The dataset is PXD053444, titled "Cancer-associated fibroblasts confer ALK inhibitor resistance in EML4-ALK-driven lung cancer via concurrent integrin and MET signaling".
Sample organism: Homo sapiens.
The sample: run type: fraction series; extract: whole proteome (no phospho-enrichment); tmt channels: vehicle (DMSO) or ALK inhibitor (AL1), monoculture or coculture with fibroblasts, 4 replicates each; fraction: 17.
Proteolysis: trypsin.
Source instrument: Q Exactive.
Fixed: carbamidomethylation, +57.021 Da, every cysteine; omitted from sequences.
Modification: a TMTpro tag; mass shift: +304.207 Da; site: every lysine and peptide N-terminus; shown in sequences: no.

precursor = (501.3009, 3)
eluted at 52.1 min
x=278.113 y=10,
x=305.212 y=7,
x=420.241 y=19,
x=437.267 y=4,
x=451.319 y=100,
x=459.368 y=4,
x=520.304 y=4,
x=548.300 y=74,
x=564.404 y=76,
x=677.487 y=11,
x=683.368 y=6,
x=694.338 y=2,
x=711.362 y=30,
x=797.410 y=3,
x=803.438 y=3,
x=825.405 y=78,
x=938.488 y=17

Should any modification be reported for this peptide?
Modifications to report: none.

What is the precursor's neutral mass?
Result 1500.881 Da; calc: (m/z − 1.00728) × 3.

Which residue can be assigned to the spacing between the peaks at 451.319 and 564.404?
Between the peaks lies a gap of 113.085, matching leucine or isoleucine (L/I), for which the residue mass is 113.084.

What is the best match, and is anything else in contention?
DQYNLLK
How sure: high, 99%

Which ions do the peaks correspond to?
451.319	y1
825.405	b4
564.404	y2
548.300	b2
711.362	b3
420.241	b1
938.488	b5
677.487	y3
278.113	int(YN)
305.212	tag ion
683.368	a3
520.304	a2
797.410	a4
694.338	b3-NH3

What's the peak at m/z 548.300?
That peak, m/z 548.300, is b2: the first 2 residues (DQ), charge 1+.